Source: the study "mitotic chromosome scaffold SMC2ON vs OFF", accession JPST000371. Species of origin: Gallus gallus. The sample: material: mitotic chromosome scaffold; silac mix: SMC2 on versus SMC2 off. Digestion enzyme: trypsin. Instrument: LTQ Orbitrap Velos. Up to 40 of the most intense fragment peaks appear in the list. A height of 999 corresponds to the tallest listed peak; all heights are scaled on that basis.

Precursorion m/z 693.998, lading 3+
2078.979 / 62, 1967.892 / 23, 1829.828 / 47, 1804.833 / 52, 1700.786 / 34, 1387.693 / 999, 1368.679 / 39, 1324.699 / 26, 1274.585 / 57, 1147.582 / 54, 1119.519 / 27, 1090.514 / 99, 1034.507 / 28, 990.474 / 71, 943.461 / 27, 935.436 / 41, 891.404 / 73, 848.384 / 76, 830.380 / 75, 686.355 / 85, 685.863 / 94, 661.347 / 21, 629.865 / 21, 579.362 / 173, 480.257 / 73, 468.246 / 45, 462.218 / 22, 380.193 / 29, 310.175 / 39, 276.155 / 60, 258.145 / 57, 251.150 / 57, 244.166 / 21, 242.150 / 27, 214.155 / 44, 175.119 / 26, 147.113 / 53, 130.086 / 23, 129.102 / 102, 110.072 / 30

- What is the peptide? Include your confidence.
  {"LHEHTETIEVDDAKADEK": "high"}

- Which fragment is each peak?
  147.113 [y1], 276.155 [y2], 462.218 [y4], 661.347 [y6], 891.404 [y8], 990.474 [y9], 1119.519 [y10], 1700.786 [y15], 1829.828 [y16], 251.150 [b2], 380.193 [b3], 848.384 [b7], 1090.514 [b9], 1804.833 [b16], 129.102 [y1-H2O], 130.086 [y1-NH3], 258.145 [y2-H2O], 830.380 [b7-H2O], 943.461 [b8-H2O], 110.072 [H immonium]

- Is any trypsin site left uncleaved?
  The chain stayed uncut after K14, which makes 1.

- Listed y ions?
  y1, y2, y4, y6, y8, y9, y10, y15 and y16.

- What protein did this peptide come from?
  SR-related CTD associated factor 11 (SCAF11, A0A8V0YU33), residues 609 to 626.

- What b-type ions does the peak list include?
  b2, b3, b7, b9 and b16.